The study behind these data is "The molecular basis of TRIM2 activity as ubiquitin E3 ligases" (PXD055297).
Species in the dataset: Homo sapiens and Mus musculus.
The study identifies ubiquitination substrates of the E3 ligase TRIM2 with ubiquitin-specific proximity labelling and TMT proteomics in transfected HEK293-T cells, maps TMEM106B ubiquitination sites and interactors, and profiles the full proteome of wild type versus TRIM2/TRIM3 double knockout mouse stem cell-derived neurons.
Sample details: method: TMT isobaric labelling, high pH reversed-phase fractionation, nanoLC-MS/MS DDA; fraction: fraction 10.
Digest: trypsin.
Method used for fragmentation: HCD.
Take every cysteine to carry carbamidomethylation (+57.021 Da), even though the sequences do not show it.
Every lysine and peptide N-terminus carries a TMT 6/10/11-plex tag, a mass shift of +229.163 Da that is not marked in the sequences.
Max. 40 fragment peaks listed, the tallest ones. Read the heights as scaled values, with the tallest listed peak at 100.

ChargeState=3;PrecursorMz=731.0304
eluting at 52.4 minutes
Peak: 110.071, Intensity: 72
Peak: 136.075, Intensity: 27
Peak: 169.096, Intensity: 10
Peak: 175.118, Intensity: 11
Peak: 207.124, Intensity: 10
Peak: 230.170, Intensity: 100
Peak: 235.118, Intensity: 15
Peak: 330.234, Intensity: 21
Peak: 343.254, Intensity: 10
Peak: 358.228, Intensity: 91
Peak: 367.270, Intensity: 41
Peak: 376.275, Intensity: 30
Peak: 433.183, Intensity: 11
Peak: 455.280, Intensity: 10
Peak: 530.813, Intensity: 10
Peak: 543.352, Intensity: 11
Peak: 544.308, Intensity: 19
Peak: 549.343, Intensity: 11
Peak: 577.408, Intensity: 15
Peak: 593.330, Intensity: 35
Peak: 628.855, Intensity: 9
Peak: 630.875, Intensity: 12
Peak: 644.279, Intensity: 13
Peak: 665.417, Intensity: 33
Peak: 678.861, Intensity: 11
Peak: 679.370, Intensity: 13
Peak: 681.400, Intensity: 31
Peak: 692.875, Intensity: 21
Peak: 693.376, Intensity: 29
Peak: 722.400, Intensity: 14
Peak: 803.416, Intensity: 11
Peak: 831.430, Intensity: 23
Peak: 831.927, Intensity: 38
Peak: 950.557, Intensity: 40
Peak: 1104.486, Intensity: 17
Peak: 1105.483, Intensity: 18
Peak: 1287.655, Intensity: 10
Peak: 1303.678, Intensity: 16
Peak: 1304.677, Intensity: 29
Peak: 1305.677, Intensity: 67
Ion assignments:
110.071 immonium H
136.075 immonium Y
230.170 whole tag
330.234 a1
358.228 b1
433.183 y4
455.280 b2
544.308 b8^2
593.330 int. PPLLGD
644.279 y7
665.417 b4
692.875 b11^2
693.376 b11^2 iso1
831.430 b14^2
831.927 b14^2 iso1
950.557 b7
1104.486 y11
1105.483 y11 iso1
Sequence: QPPLLGDHPAEYGGPHGGY
P(correct): 99%
PTMs: only the fixed ones; Calculated monoisotopic mass: 2190.0697 Da; Precursor error: -0.2 ppm; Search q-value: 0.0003; Precursor neutral mass: 2190.069 Da; Cleavage: one end was not made by the enzyme